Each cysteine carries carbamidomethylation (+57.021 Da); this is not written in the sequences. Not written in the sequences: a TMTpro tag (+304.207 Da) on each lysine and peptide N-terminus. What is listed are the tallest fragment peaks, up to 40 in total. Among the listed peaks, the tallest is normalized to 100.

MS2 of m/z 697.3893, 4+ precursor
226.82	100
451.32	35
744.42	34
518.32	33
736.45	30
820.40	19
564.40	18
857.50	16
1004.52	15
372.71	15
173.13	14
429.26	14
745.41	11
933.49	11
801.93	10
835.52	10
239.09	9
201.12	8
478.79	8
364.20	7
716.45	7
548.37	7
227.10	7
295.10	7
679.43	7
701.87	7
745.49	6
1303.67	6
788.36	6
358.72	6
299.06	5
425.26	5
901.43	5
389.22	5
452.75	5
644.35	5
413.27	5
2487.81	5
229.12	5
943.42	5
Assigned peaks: y3 at 425.26; b2 at 518.32; y12++ at 701.87; b4 at 744.42; y14++ at 801.93; y6 at 820.40; b5 at 857.50; y7 at 933.49; y8 at 1004.52; y11 at 1303.67
ID: VNPELVEVLSVDALAIHEEHLR - 90%
Modified residues: only the fixed ones
Molecular formula: C118[13C]7H205N31[15N]2O38
Theoretical neutral mass: 2785.5299 Da
Error: -0.6 ppm
Matched intensity: 29%
Order not shown by the fragments: V1-N2, P3-E4, V6-V8, L9-S10, D12-L14, H17-E19, H20-R22

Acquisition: Peptides were generated by digestion with trypsin. The peptides were measured on Orbitrap Fusion Lumos.